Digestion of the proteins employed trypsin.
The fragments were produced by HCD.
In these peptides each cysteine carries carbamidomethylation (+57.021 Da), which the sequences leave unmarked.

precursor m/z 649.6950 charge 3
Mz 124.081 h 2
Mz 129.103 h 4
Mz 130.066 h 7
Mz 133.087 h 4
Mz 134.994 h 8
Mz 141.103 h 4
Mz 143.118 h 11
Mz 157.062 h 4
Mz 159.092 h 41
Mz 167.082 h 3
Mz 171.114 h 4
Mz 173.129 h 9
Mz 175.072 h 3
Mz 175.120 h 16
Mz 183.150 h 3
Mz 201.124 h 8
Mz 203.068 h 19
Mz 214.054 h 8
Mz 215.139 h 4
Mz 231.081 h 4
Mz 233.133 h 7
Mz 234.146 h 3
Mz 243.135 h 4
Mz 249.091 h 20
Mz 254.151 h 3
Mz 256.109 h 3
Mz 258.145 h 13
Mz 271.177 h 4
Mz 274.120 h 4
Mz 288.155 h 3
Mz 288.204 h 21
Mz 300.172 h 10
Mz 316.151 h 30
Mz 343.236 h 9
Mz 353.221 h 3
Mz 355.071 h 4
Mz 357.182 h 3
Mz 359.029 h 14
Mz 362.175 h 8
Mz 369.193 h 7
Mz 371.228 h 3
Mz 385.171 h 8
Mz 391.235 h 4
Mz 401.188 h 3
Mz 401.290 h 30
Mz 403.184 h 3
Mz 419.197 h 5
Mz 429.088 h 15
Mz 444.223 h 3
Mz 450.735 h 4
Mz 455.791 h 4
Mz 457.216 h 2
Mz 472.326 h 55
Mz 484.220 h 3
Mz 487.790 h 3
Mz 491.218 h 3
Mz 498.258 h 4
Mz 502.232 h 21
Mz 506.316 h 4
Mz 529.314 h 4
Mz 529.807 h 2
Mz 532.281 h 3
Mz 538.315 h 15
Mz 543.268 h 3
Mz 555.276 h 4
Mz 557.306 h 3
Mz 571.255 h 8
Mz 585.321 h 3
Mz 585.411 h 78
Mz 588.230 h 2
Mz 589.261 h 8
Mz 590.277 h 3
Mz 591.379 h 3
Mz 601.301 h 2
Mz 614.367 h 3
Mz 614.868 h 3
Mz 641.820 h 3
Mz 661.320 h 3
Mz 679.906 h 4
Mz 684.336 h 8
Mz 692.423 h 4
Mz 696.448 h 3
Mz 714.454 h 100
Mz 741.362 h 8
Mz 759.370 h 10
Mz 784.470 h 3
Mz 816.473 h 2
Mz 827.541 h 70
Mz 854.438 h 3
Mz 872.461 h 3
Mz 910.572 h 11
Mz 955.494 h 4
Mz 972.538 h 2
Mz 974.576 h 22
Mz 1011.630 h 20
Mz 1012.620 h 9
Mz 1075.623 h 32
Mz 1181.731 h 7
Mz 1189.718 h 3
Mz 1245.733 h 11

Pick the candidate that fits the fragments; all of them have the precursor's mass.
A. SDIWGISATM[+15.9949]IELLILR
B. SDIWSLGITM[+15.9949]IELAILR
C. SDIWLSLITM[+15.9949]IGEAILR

B, i.e. SDIWSLGITM[+15.9949]IELAILR.

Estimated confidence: 99%
Fragment annotation: 143.118: internal-LG-CO | 159.092: Imm-W | 171.114: internal-LG | 173.129: internal-SL-CO | 175.072: a2 | 175.120: y1 | 201.124: internal-SL | 203.068: b2 | 215.139: internal-IT | 231.081: internal-TM[+15.9949]-H2O | 243.135: internal-IE | 249.091: internal-TM[+15.9949] | 256.109: internal-WS-H2O | 258.145: internal-SLG | 271.177: y2-NH3 | 274.120: internal-WS | 288.155: a3 | 288.204: y2 | 300.172: internal-IW | 316.151: b3 | 362.175: internal-ITM[+15.9949] | 371.228: internal-SLGI | 401.290: y3 | 419.197: internal-GITM[+15.9949] | 444.223: internal-WSLG | 455.791: y8-CH4SO++ | 472.326: y4 | 484.220: b4-H2O | 487.790: y8++ | 491.218: internal-TM[+15.9949]IE | 502.232: b4 | 506.316: y9-CH4SO++ | 529.314: y9-H2O++ | 529.807: y9-NH3++ | 538.315: y9++ | 571.255: b5-H2O | 585.411: y5 | 589.261: b5 | 614.367: y11-H2O++ | 614.868: y11-H2O++ isotope | 679.906: y12++ | 684.336: b6-H2O | 696.448: y6-H2O | 714.454: y6 | 741.362: b7-H2O | 759.370: b7 | 784.470: y14-CH4SO++ | 816.473: y14++ | 827.541: y7 | 854.438: b8-H2O | 872.461: b8 | 910.572: y8-CH4SO | 955.494: b9-H2O | 974.576: y8 | 1011.630: y9-CH4SO | 1075.623: y9 | 1181.731: y11-CH4SO | 1245.733: y11